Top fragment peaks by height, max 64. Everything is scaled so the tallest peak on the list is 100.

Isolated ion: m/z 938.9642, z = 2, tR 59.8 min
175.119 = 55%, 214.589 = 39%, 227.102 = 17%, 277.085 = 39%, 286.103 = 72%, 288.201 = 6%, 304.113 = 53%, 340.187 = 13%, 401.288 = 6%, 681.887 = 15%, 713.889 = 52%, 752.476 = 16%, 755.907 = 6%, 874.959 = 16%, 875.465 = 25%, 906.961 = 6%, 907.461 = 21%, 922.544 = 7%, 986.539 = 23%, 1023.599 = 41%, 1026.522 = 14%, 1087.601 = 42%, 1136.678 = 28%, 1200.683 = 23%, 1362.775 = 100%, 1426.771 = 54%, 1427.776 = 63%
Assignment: SSEM[Oxidation]PELTSM[Oxidation]HTLLLR
Reliability: near certain
Elemental formula: C78H133N21O28S2 | Theoretical neutral mass: 1875.9070 Da | Precursor mass error: +3.6 ppm | Share of listed intensity explained: 86% | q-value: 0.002 | Taxon: Homo sapiens | Precursor neutral mass: 1875.914 Da
Peaks accounted for: y_1 = 175.119; int. PE = 227.102; int. EM[Oxidation] = 277.085; b_3-H2O = 286.103; y_2 = 288.201; b_3 = 304.113; int. PEL = 340.187; y_3 = 401.288; y_12-CH4SO^2 = 681.887; y_12^2 = 713.889; y_6 = 752.476; precursor-CH4SO^2 = 906.961; y_8-CH4SO = 922.544; y_8 = 986.539; y_9-CH4SO = 1023.599; y_9 = 1087.601; y_10-CH4SO = 1136.678; y_10 = 1200.683; y_12-CH4SO = 1362.775; y_12 = 1426.771; y_12 iso1 = 1427.776

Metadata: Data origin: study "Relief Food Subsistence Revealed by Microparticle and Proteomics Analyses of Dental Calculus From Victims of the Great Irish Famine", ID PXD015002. Taxonomy: Homo sapiens. Sample conditions: material: dental calculus (archaeological). The proteins were cleaved with trypsin. The mass spectrometer used for acquisition was Q Exactive.